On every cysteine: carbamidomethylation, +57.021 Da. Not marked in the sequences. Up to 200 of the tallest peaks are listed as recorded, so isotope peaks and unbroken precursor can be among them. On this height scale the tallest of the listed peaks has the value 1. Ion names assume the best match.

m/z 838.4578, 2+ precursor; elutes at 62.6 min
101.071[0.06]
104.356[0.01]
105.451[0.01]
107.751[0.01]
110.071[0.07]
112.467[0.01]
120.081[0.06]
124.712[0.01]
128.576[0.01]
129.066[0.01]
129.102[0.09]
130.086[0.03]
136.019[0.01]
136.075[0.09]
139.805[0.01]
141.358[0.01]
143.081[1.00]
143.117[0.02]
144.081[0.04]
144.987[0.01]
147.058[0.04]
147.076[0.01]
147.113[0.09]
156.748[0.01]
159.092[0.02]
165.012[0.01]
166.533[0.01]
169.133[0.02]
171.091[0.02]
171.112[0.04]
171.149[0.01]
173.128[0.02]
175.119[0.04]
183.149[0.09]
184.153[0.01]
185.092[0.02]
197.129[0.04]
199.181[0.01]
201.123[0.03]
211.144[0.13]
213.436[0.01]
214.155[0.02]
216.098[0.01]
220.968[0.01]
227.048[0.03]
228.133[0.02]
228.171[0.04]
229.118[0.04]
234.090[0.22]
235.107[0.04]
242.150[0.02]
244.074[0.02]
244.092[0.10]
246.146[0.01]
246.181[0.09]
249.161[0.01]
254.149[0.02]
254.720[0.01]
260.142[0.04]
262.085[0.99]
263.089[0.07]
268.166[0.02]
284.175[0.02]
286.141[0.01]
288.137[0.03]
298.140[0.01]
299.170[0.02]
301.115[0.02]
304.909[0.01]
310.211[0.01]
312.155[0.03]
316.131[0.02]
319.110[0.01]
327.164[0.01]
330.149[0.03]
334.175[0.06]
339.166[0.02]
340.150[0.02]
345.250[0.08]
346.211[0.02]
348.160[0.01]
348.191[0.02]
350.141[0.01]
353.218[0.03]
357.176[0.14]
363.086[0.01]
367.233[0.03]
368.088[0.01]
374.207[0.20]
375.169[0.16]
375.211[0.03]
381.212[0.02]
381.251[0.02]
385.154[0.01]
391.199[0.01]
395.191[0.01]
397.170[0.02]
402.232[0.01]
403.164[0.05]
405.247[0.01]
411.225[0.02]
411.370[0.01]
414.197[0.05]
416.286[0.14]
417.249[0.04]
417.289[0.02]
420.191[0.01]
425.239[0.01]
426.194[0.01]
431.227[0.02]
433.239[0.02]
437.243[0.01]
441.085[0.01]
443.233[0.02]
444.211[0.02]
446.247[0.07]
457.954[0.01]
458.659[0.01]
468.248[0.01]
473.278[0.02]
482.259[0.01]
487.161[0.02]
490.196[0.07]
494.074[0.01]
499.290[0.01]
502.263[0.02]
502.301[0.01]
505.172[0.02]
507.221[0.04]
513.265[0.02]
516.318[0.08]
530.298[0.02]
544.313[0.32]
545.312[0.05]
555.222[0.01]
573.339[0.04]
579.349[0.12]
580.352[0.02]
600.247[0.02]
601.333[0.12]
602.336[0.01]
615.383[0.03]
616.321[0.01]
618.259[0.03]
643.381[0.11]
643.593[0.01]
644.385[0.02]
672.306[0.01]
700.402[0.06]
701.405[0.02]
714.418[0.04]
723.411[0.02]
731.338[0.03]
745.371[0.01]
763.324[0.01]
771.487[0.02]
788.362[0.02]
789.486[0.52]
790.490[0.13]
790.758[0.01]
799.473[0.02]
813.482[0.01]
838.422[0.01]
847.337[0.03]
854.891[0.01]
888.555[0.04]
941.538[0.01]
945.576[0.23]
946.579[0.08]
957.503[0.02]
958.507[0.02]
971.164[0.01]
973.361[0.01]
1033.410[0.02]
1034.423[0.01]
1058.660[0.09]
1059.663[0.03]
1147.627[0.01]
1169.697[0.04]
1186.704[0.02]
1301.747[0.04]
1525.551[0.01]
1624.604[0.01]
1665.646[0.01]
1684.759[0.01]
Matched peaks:
y1: 147.113
y2: 246.181
y3: 345.250
y4: 416.286
y5: 579.349
y7: 789.486
y8: 888.555
y9: 945.576
y10: 1058.660
y12: 1301.747
b2: 262.085
b3: 375.169
b4: 490.196
b5: 618.259
b6: 731.338
b7: 788.362
y1-H2O: 129.102
y1-NH3: 130.086
y2-H2O: 228.171
y11-NH3: 1169.697
b2-H2O: 244.074
b5-H2O: 600.247
a2: 234.090
int(LG-CO): 143.117
int(VP-CO): 169.133
int(LG): 171.112
int(PL-CO): 183.149
int(VP): 197.129
int(LD-CO): 201.123
int(PL): 211.144
int(QL-CO): 214.155
int(DQ-CO): 216.098
int(LD): 229.118
int(YA): 235.107
int(QL): 242.150
int(DQ): 244.092
int(GVP): 254.149
int(QLG): 299.170
int(VPL): 310.211
int(YAV): 334.175
int(LYA): 348.191
int(LDQ): 357.176
int(LGVP): 367.233
int(PLY): 374.207
int(DQLG): 414.197
int(VPLY): 473.278
int(PLYAV): 544.313
int(PLYAVV): 643.381
imm(Q): 101.071
imm(Y): 136.075
int(PL-CO) 13C: 184.153
b2 13C: 263.089
int(PLY) 13C: 375.211
y4 13C: 417.289
int(PLYAV) 13C: 545.312
y5 13C: 580.352
int(PLYAVV) 13C: 644.385
y7 13C: 790.490
y9 13C: 946.579
y10 13C: 1059.663
Proposed sequence: [Carbamyl]-SMLDQLGVPLYAVVK, secure
PTMs: carbamylation on the N-terminus; Chemical formula: C76H126N18O22S; Mass error: -0.3 ppm; Measured neutral mass: 1674.901 Da; Residues whose order the peaks leave open: S1-M2, P9-L10

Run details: The biological source of the sample is Homo sapiens. Sample details: clinical group: histologically normal; time: fetal; material: liver; extract: SDS-PAGE gel protein fractionation; method: gel fractionation, LTQ Orbitrap Velos; fraction: 20. The peptides come from proteins digested with trypsin. Peptide fragmentation: HCD.